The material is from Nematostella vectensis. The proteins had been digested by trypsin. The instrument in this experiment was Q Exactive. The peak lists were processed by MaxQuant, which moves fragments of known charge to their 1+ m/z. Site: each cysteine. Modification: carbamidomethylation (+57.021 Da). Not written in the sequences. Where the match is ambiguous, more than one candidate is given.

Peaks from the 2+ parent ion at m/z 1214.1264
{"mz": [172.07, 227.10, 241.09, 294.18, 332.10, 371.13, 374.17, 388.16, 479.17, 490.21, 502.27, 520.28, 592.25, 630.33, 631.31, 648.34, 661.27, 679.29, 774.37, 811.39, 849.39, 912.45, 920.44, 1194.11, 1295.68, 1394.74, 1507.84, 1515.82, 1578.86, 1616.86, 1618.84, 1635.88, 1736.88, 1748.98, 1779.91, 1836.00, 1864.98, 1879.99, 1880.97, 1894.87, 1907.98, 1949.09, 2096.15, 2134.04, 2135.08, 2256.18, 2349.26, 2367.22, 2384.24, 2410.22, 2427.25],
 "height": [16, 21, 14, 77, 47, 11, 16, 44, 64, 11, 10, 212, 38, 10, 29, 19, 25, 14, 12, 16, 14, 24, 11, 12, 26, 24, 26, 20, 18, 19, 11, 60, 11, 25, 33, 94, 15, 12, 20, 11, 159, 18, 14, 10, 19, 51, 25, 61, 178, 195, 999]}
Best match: (carb)-QCFLSLGALVNRITYQPEFK
Assignment confidence: 90%
Mods: carbamylation on the N-terminus
Precursor mass error: -1.4 ppm
Share of listed intensity explained: 79%
Backbone bonds with an ion: 15 of 19
Protein: Vitellogenin (NEMVEDRAFT_v1g205229, A7S177)
Species: Nematostella vectensis
Order not fixed by the main ion series: N11-I13, P17-E18, F19-K20
Fragment annotation: b1 = 172.07 | internal PE = 227.10 | y2 = 294.18 | b2 = 332.10 | internal PEF = 374.17 | b3 = 479.17 | y4-18 = 502.27 | y4 = 520.28 | b4 = 592.25 | y5-18 = 630.33 | y5-17 = 631.31 | y5 = 648.34 | b5-18 = 661.27 | b5 = 679.29 | b6-18 = 774.37 | y6 = 811.39 | b7 = 849.39 | y7 = 912.45 | b8 = 920.44 | y10 = 1295.68 | y11 = 1394.74 | y12 = 1507.84 | b13 = 1515.82 | y13 = 1578.86 | b14 = 1616.86 | y14-17 = 1618.84 | y14 = 1635.88 | y15 = 1748.98 | b15 = 1779.91 | y16 = 1836.00 | a16 = 1879.99 | b16 = 1907.98 | y17 = 1949.09 | y18 = 2096.15 | b18 = 2134.04 | y19 = 2256.18 | p = 2427.25